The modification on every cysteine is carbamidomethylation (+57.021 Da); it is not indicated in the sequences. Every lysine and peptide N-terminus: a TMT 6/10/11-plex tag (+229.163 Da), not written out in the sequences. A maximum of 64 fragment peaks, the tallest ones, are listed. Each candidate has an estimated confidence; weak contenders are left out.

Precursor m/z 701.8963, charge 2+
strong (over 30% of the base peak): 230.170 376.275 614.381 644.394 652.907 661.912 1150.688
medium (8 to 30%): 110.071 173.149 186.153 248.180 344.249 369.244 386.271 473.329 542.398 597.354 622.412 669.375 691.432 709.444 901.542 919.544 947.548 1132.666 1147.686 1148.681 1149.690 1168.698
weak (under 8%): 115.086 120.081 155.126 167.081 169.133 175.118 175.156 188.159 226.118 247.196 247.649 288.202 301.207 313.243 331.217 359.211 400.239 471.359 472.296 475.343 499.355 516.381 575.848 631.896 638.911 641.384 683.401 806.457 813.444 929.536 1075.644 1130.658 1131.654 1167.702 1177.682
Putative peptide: RIDS(+79.97)FVK
Assignment confidence: confident, 99%
Mods: phosphorylation on S4
Formula: C55[13C]8H106N13[15N]2O18P
Matched intensity: 43%
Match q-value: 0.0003
Source protein: Inactive rhomboid protein 1 (RHBDF1, Q96CC6)
Position in protein: 387-393
Organism: Homo sapiens
Peaks accounted for: 120.081 = F immonium; 230.170 = cleaved tag; 376.275 = y1; 386.271 = b1; 471.359 = a2; 475.343 = y2; 499.355 = b2; 597.354 = b3-NH3; 614.381 = b3; 622.412 = y3; 652.907 = precursor-H3PO4^2; 683.401 = b4-H3PO4; 691.432 = y4-H3PO4; 806.457 = y5-H3PO4; 919.544 = y6-H3PO4; 929.536 = b6-H3PO4

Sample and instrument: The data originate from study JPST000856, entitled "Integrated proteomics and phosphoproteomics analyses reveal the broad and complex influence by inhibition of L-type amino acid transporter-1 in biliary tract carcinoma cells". Source organism: Homo sapiens. Proteins were cut into peptides with trypsin. MS used: Q Exactive.